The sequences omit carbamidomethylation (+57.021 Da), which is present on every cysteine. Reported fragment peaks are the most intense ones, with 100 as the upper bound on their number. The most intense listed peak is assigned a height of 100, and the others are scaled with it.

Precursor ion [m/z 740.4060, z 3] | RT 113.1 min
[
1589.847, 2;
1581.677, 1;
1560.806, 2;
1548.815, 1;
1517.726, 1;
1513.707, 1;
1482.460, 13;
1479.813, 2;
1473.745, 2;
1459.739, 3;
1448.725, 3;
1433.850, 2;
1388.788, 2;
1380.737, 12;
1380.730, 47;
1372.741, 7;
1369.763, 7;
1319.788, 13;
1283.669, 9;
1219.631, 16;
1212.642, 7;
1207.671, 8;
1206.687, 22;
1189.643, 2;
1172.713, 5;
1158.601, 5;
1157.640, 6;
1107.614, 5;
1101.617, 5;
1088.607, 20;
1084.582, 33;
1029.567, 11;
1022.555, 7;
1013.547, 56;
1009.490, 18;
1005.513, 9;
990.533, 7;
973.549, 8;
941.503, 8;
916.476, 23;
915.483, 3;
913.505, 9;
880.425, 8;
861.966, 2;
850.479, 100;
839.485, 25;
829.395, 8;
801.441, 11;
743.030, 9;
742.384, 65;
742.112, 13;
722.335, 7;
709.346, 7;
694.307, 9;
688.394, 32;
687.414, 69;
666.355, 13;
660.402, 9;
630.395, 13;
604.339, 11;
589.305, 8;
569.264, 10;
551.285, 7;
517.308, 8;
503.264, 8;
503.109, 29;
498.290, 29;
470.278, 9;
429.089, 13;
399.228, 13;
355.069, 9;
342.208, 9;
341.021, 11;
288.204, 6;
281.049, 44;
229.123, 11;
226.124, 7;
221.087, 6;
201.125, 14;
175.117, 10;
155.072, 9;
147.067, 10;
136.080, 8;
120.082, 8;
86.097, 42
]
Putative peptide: DLLGVLEVPAQAYYGIQTLR
Match confidence: high
Modified residues: none | Precursor error: -1.6 ppm | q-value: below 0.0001 | Neutral mass: 2218.196 Da | Order not shown by the fragments: D1-L2, L6-E7, Q17-T18
Peak identities: 175.117 -> y1+; 288.204 -> y2+; 517.308 -> y4+; 630.395 -> y5+; 687.414 -> y6+; 850.479 -> y7+; 1013.547 -> y8+; 1084.582 -> y9+; 1212.642 -> y10+; 1283.669 -> y11+; 1380.730 -> y12+; 1479.813 -> y13+; 229.123 -> b2+; 342.208 -> b3+; 399.228 -> b4+; 498.290 -> b5+; 839.485 -> b8+; 1206.687 -> b12+; 1369.763 -> b13+; 1589.847 -> b15+; 1189.643 -> b12-NH3+; 201.125 -> a2+; 86.097 -> immonium L/I

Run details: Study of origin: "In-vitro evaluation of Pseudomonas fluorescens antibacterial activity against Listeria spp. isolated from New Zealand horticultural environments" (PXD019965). Source organism: Pseudomonas fluorescens. The peptides result from digestion with trypsin. Which instrument? TripleTOF 6600.